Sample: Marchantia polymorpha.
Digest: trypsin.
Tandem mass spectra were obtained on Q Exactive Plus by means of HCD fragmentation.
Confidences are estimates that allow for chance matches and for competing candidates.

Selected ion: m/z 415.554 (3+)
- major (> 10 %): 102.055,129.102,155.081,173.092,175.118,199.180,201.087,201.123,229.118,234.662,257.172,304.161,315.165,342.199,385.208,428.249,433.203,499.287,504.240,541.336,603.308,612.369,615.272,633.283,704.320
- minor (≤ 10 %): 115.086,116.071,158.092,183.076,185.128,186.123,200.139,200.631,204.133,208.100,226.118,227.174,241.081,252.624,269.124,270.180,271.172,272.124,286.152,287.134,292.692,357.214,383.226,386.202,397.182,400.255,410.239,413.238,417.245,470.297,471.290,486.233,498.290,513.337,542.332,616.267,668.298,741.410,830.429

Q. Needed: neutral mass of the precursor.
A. Multiplying (m/z − 1.00728) by 3 gives a neutral mass of 1243.640 Da.

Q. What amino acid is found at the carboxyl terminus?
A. Arginine (R)

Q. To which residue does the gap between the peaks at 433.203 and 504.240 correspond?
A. The peaks are 71.037 apart, matching alanine (A) with residue mass 71.037.

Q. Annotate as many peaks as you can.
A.
- y4, 504.24
- y2, 304.16
- y5, 633.28
- y3, 433.20
- imm(E), 102.06
- y1, 175.12
- y6, 704.32
- b4, 428.25
- y5-H2O, 615.27
- AE internal, 201.09
- LL-CO internal, 199.18
- DL-CO internal, 201.12
- b5, 541.34
- AE-CO internal, 173.09
- LAEA internal, 385.21
- b3, 315.17
- b6, 612.37
- DLL internal, 342.20
- DL internal, 229.12
- AE-H2O internal, 183.08
- b2, 200.14
- DLLA internal, 413.24
- y3-H2O 2+, 208.10
- LL internal, 227.17
- a5, 513.34
- KDLL internal, 470.30
- KDL internal, 357.21
- b7, 741.41
- y4 2+, 252.62
- y1-NH3, 158.09
- AEA internal, 272.12
- b4-H2O, 410.24
- a4, 400.26
- y2-H2O, 286.15
- y2-NH3, 287.13
- y4-H2O, 486.23
- b5 2+, 271.17
- LA internal, 185.13

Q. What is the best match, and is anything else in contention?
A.
  AKDLLAEAEER 99%

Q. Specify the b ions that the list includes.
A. b2, b3, b4, b5, b6 and b7.